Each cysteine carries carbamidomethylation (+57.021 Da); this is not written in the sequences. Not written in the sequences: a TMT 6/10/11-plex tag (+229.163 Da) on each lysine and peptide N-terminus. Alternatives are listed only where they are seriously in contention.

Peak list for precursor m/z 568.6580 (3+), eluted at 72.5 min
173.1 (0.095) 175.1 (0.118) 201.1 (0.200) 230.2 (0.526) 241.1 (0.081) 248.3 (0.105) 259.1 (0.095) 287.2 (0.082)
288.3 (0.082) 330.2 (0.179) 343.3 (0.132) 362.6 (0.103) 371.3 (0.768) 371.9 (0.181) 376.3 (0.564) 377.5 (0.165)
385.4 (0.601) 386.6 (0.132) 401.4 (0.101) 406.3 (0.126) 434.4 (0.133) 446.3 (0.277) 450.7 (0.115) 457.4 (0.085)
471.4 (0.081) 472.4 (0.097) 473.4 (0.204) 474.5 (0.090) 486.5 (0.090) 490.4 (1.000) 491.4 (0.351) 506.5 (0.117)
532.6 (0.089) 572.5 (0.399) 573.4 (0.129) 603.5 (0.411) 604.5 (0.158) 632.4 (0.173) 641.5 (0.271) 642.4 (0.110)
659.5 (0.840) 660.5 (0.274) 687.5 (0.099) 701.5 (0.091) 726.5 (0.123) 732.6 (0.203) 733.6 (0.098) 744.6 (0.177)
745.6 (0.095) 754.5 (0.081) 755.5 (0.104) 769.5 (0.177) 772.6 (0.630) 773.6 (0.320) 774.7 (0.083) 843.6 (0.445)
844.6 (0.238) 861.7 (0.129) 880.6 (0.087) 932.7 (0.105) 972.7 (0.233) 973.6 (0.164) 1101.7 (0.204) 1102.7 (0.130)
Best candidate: LNDSIAEELNK, 99%
Formula: C68[13C]8H128N16[15N]2O25; Calculated mass: 1702.9507 Da; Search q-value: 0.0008; Protein: DNA-directed RNA polymerase III subunit RPC8 (POLR3H, Q9Y535); Location: 22-32; Precursor neutral mass: 1702.952 Da
Explained peaks:
b1 343.3
y1 376.3
y1 13C 377.5
b2 457.4
y2-H2O 472.4
y2-NH3 473.4
y2 490.4
y2 13C 491.4
b3 572.5
b3 13C 573.4
y3 603.5
y3 13C 604.5
b4-H2O 641.5
b4 659.5
b4 13C 660.5
y4 732.6
y4 13C 733.6
b5-H2O 754.5
b5 772.6
b5 13C 773.6
b6 843.6
b6 13C 844.6
y5 861.7
y6 932.7
b7 972.7
b7 13C 973.6
b8 1101.7
b8 13C 1102.7

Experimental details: The sample comes from Homo sapiens. The digesting enzyme was trypsin. The fragmentation method was HCD, and the measurements were made on Orbitrap Fusion. Fragment tolerance: 0.5 m/z.